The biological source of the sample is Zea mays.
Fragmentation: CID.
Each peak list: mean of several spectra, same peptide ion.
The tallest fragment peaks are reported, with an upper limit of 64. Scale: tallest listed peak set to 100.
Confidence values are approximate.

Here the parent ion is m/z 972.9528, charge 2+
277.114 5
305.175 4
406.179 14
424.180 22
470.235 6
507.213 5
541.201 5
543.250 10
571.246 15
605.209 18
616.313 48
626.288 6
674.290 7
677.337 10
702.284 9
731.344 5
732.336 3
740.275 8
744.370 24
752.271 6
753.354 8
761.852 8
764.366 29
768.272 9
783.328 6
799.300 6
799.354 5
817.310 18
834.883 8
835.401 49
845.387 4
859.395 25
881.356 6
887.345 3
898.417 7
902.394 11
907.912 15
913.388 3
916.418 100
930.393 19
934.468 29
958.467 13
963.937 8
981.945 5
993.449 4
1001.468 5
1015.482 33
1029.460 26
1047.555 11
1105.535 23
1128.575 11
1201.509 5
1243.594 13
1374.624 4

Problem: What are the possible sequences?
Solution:
- FEFFMDLVGDQPIC[Carbamidomethyl]AR | 99%

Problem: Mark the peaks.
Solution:
406.179: y(3) +C[Carbamidomethyl]AR
616.313: y(5) +PI
744.370: y(6) +Q
859.395: y(7) +D
916.418: y(8) +G
1015.482: y(9) +V
1128.575: y(10) +L
1243.594: y(11) +D
1374.624: y(12) +M
834.883: y(14)^2+ +FF
277.114: b(2) +FE
424.180: b(3) +F
571.246: b(4) +F
702.284: b(5) +M
817.310: b(6) +D
930.393: b(7) +L
1029.460: b(8) +V
1201.509: b(10) +GD
799.300: b(6)-18
543.250: a(4)
674.290: a(5)
902.394: a(7)
1001.468: a(8)
963.937: precursor-18^2+
507.213: FMDL internal
541.201: FFMD internal